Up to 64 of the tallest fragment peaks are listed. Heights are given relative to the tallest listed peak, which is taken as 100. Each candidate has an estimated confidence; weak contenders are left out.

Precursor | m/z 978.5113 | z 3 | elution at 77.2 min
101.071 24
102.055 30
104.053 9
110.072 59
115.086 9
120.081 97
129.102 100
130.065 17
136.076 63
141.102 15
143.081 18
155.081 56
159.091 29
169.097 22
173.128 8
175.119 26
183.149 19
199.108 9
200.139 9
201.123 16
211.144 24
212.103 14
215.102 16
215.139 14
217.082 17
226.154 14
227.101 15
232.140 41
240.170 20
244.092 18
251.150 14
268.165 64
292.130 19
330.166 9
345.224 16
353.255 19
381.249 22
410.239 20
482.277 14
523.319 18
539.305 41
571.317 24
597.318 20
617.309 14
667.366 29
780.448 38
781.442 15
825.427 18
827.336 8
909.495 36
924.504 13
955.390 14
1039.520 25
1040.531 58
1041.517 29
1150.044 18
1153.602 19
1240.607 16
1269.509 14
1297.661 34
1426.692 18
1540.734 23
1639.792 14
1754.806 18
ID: AALPGILSELDVDVNEGSLMELQGHIGR [99%]
Elemental formula: C126H209N35O43S; Monoisotopic mass: 2932.4964 Da; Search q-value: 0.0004; Source protein: Nuclear pore complex protein Nup205 (NUP205, Q92621); Location: 1683-1710; Organism: Homo sapiens
Fragment annotation: imm. Q (101.071) | imm. E (102.055) | imm. M (104.053) | imm. H (110.072) | a(2) (115.086) | b(2) (143.081) | y(1) (175.119) | y(2) (232.140) | int. LPG (268.165) | int. LSE (330.166) | y(3) (345.224) | int. LPGI (381.249) | b(5) (410.239) | y(4) (482.277) | b(6) (523.319) | y(5) (539.305) | y(6) (667.366) | y(7) (780.448) | y(8) (909.495) | y(9) (1040.531) | y(19)^2 (1041.517) | y(10) (1153.602) | y(12) (1297.661) | y(13) (1426.692) | y(14) (1540.734) | y(15) (1639.792)

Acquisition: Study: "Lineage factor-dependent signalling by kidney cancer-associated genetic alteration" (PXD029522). The sample derives from Homo sapiens. Sample conditions: material: cells; health: clear cell renal cell carcinoma; treatment: anti-PAX8 pull-down. Enzyme: trypsin. The instrument was Q Exactive, and the fragmentation method was HCD.